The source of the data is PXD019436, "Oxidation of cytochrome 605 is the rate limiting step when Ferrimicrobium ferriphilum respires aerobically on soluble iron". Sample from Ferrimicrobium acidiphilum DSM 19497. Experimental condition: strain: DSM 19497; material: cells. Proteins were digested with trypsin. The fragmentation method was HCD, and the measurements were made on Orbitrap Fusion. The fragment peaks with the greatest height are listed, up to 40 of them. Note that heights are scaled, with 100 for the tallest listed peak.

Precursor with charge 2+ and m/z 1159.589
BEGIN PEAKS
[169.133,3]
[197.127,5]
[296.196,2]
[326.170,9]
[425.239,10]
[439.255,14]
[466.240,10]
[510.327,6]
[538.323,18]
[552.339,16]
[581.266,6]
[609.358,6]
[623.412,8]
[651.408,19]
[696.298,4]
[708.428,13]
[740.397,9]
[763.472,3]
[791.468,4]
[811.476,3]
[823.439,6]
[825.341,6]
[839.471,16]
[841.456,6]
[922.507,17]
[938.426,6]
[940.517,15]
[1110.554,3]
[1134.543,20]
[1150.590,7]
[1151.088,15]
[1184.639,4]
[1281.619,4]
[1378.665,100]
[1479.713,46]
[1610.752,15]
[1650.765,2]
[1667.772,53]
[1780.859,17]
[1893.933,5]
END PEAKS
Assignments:
- 169.13: a2
- 197.13: b2
- 296.20: b3
- 326.17: PVE internal
- 425.24: b4
- 439.26: PVEL internal
- 466.24: y4
- 510.33: a5
- 538.32: b5
- 552.34: PVELL internal
- 581.27: y5
- 609.36: PVELLG internal
- 623.41: a6
- 651.41: b6
- 696.30: y6
- 708.43: b7
- 811.48: a8
- 825.34: y7
- 839.47: b8
- 922.51: b9-H2O
- 938.43: y8
- 940.52: b9
- 1134.54: y10
- 1150.59: precursor-H2O 2+
- 1151.09: precursor-NH3 2+
- 1184.64: b11
- 1281.62: y11
- 1378.67: y12
- 1479.71: y13
- 1610.75: y14
- 1667.77: y15
- 1780.86: y16
- 1893.93: y17
Best match: VPVELLGMTPFPVIEDDGAYR
Match confidence: secure, 99%
Could also be: nothing close
PTMs: none
Molecular formula: C106H164N24O32S
Matched intensity: 94%
Cleavages seen: 15 of 20
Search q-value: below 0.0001
Protein: maltose alpha-D-glucosyltransferase (treS, A0A0D8FYM6)
Position in protein: 521-541